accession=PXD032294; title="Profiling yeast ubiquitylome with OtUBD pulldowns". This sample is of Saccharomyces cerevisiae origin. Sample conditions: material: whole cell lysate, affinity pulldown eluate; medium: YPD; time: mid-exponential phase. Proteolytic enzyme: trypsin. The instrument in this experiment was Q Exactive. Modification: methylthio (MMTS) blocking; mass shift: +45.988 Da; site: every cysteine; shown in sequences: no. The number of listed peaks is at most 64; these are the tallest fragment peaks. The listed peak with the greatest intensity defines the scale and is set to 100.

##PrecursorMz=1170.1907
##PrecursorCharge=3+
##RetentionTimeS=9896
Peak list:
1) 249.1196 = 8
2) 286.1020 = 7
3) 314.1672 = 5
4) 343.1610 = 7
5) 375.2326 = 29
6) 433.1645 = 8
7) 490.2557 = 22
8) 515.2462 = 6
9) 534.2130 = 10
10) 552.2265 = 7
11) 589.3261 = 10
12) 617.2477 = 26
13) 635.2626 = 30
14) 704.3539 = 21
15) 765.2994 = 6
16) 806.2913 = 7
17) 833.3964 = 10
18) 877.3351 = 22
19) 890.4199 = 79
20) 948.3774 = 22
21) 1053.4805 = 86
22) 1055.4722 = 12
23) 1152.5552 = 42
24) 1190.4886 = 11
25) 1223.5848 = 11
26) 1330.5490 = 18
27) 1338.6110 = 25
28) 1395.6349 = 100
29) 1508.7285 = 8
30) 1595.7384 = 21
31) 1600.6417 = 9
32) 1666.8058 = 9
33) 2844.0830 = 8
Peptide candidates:
1. SDTFTTPTAEM(ox)MEAALEASIGDAVYGEDVDTVR [low, 50%]
2. SDTFTTPTAEMM(ox)EAALEASIGDAVYGEDVDTVR [low, 50%]
Precursor neutral mass: 3507.550 Da
Assignments for the first candidate: {"1395.6349": "y13", "1053.4805": "y9", "890.4199": "y8", "1152.5552": "y10", "635.2626": "b6-H2O", "375.2326": "y3", "1338.6110": "y12", "490.2557": "y4", "704.3539": "y6", "1595.7384": "y15", "1223.5848": "y11", "833.3964": "y7", "534.2130": "b5-H2O", "589.3261": "y5", "1600.6417": "b15", "433.1645": "b4-H2O", "1508.7285": "y14", "286.1020": "b3-H2O", "552.2265": "b5", "343.1610": "internal GDAV", "314.1672": "internal ALE"}